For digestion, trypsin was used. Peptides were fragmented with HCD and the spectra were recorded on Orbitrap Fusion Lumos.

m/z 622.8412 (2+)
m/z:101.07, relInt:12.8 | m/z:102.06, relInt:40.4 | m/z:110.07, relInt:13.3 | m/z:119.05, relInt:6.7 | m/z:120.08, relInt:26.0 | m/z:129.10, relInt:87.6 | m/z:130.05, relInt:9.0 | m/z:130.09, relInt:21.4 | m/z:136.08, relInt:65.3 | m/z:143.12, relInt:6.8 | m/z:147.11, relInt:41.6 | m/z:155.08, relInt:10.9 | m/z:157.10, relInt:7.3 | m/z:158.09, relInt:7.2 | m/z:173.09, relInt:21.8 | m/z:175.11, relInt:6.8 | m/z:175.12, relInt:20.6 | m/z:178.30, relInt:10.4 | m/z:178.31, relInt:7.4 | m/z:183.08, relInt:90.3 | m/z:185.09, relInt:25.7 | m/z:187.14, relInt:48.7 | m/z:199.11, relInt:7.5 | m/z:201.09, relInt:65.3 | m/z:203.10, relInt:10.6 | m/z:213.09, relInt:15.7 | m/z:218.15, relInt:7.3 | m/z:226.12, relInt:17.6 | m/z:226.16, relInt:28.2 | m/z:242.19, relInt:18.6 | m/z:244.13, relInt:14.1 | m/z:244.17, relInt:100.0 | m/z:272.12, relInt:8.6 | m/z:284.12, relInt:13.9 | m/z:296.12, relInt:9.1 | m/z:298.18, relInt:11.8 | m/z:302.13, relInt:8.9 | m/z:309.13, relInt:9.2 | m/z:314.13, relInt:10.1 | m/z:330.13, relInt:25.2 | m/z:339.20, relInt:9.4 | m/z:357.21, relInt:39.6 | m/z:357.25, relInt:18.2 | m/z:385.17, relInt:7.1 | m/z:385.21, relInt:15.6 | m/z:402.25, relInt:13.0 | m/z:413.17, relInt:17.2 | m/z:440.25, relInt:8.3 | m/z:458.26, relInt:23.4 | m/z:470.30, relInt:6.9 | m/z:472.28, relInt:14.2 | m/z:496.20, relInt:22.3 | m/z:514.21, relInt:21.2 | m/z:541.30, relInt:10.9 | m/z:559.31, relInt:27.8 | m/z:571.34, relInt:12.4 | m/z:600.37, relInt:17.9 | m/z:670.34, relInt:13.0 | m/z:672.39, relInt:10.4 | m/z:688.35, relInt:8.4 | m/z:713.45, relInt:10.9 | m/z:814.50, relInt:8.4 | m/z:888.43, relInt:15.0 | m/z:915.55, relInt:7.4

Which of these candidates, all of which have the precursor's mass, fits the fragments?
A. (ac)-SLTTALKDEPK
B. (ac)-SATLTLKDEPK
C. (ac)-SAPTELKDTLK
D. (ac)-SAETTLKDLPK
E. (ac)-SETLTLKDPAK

D - (ac)-SAETTLKDLPK. Matched b and y ion counts: 3 for A, 6 for B, 4 for C, 12 for D and 3 for E.

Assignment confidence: 99%
Labelled peaks:
mz,ion
102.06,a1
129.10,y1-H2O
130.05,b1
130.09,y1-NH3
147.11,y1
173.09,a2
175.11,TT-CO internal
183.08,b2-H2O
185.09,TT-H2O internal
201.09,b2
203.10,TT internal
226.16,y2-H2O
242.19,LK internal
244.13,KD internal
244.17,y2
302.13,a3
330.13,b3
357.21,LKD internal
357.25,y3
413.17,b4-H2O
458.26,TLKD internal
470.30,LKDL internal
472.28,y4
514.21,b5-H2O
600.37,y5
713.45,y6
814.50,y7
888.43,b8
915.55,y8